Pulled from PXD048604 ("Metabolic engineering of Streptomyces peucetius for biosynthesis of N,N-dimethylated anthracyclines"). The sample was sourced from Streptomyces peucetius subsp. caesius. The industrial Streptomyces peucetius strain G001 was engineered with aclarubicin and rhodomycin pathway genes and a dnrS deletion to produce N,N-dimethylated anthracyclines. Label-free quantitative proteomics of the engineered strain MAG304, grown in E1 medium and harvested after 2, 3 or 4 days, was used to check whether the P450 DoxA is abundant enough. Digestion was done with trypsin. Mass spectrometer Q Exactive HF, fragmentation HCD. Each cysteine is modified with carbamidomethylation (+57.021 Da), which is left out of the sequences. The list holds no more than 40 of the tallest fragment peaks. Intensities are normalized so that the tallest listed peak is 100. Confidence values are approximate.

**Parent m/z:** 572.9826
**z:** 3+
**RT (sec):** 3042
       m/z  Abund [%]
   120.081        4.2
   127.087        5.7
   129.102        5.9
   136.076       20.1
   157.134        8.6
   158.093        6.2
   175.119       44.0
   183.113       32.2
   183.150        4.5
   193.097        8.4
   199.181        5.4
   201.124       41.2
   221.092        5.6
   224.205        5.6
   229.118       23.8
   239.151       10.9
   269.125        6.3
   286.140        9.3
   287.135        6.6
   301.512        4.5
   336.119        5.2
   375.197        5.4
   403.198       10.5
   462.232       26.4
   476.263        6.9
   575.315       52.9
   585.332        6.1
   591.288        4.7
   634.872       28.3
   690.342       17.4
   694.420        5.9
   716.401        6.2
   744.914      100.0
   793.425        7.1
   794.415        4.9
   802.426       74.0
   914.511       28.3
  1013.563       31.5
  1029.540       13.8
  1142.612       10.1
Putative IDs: {"LDGYVRPLLDISAER": "confident"}
Modified residues: none | Calculated monoisotopic mass: 1715.9206 Da | Matched intensity: 81% | Backbone bonds with an ion: 12 of 14 | Protein: Fructose-bisphosphate aldolase (fbaA, A0ABY6I8X1) | Position in protein: 102-116 | Measured neutral mass: 1715.926 Da | Order not fixed by the main ion series: P7-L8, A13-E14
Peak labels: 175.119 [y1], 375.197 [y3], 462.232 [y4], 575.315 [y5], 690.342 [y6], 1013.563 [y9], 585.332 [y10++], 634.872 [y11++], 716.401 [y12++], 744.914 [y13++], 802.426 [y14++], 229.118 [b2], 286.140 [b3], 914.511 [b8], 1142.612 [b10], 158.093 [y1-NH3], 287.135 [y2-NH3], 793.425 [y14-H2O++], 201.124 [a2], 193.097 [internal GY-CO], 221.092 [internal GY], 336.119 [internal DGY], 476.263 [internal GYVR], 136.076 [immonium Y]